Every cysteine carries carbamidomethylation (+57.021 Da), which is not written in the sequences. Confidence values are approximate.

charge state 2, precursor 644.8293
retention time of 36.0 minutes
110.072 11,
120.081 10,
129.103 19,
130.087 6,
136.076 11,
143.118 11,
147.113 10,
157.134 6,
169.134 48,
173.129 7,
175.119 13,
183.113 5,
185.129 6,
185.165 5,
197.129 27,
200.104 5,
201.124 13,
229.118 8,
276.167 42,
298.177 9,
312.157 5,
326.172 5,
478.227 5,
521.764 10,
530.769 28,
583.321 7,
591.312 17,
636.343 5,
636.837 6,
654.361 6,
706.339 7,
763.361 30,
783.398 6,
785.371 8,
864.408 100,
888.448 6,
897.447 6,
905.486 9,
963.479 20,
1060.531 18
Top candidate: LDPVTGDLSDTR
Confidence: probable
Formula: C53H89N15O22
Monoisotopic mass: 1287.6307 Da
Precursor mass error: +10.4 ppm
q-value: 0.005
Protein match: Splicing factor 3B subunit 3 (SF3B3, Q15393)
Organism: Homo sapiens
Peak annotations: internal PV-CO at 169.134, y1 at 175.119, internal PV at 197.129, a2 at 201.124, b2 at 229.118, y2 at 276.167, a3 at 298.177, internal DPV at 312.157, b3 at 326.172, y4 at 478.227, y10-H2O^2 at 521.764, y10^2 at 530.769, y5 at 591.312, y6 at 706.339, y7 at 763.361, y8 at 864.408, y9 at 963.479, y10 at 1060.531

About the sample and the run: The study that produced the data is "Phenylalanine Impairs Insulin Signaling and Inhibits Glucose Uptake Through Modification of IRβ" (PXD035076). The sample was sourced from Homo sapiens. Sample details: strain: HepG2; material: cells; genotype: ectopic expression of FLAG-tagged insulin receptor; extract: anti-FLAG immunoprecipitation of insulin receptor, on-bead trypsin digest. Protein digestion was performed with trypsin. The fragmentation method was HCD, and the measurements were made on Orbitrap Fusion Lumos.